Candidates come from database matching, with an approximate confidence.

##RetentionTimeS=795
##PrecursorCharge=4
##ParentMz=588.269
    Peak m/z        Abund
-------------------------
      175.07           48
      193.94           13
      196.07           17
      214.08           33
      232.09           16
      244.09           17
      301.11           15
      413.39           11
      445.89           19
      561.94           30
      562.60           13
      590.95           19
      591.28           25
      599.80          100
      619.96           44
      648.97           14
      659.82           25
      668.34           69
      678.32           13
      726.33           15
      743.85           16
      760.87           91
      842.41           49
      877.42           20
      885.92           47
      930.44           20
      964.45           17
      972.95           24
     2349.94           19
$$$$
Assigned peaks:
599.80 → y12++
668.34 → y13++ +H
445.89 → y13+++
760.87 → y15++ +GQ
842.41 → y16++ +Y
561.94 → y16+++
885.92 → y17++ +S
590.95 → y17+++
619.96 → y18+++ +S
972.95 → y19++ +S
648.97 → y19+++
175.07 → b2 +SS
591.28 → y12-NH3++
659.82 → y13-NH3++
877.42 → y17-NH3++
964.45 → y19-NH3++
244.09 → b3-H2O
301.11 → b4-H2O
214.08 → int. SSG-H2O
232.09 → int. SSG
Interpretation: SSSGSSSSYGQHGSGSRQSLGHGR
Confidence: probable, 90%
Also possible: nothing close
Calculated monoisotopic mass: 2349.0442 Da
Matched intensity: 84%
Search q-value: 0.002
Protein match: Hornerin (HRNR, Q86YZ3)
Observed mass: 2349.047 Da
Order not shown by the fragments: S3-S5, G10-Q11, G13-R24

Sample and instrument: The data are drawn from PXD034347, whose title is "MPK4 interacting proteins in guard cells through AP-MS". Organism(s): Arabidopsis thaliana. 500 epidermal peels ground in buffer; anti-FLAG bead immunoprecipitation with 3xFLAG peptide elution; SDS-PAGE, in-gel trypsin digestion, ZipTip desalting; nanoLC C18 (180 min gradient) on Q Exactive Plus, DDA top10 HCD. The sample: treatment: bait: anti-FLAG immunoprecipitation; extract: anti-FLAG immunoprecipitate. Protein digestion was performed with trypsin. Note that fragmentation was by HCD.